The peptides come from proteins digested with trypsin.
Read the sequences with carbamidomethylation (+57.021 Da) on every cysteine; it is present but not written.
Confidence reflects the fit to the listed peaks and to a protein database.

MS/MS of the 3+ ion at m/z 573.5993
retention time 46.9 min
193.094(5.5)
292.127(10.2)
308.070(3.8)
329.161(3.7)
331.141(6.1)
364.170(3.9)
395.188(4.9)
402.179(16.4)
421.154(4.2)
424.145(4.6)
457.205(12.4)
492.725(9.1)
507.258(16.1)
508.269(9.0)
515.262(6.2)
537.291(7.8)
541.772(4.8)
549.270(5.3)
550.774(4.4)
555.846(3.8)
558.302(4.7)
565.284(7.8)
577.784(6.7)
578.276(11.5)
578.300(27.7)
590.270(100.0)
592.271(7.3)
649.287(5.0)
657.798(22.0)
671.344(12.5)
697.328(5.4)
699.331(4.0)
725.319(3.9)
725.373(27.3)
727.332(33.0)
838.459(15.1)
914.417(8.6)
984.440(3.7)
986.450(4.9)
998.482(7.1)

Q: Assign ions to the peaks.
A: 590.270 y5; 727.332 y6; 364.170 y6 2+; 457.205 y7 2+; 984.440 y8; 492.725 y8 2+; 549.270 y9 2+; 577.784 y10 2+; 657.798 y11 2+; 292.127 b3; 649.287 y11-NH3 2+; 193.094 a2; 331.141 int(ICG); 402.179 int(AICG); 508.269 int(LAWH)

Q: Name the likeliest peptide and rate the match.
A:
1. GYAICGLAWHPTCGR	99%

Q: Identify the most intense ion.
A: The peak at m/z 590.270 is y5: the last 5 residues (PTCGR), charge 1+.

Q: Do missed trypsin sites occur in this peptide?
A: Missed sites: 0.

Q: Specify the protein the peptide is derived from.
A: WD repeat and HMG-box DNA-binding protein 1 (WDHD1, O75717), residues 273 to 287.

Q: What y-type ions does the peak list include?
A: y5, y6, y7, y8, y9, y10 and y11.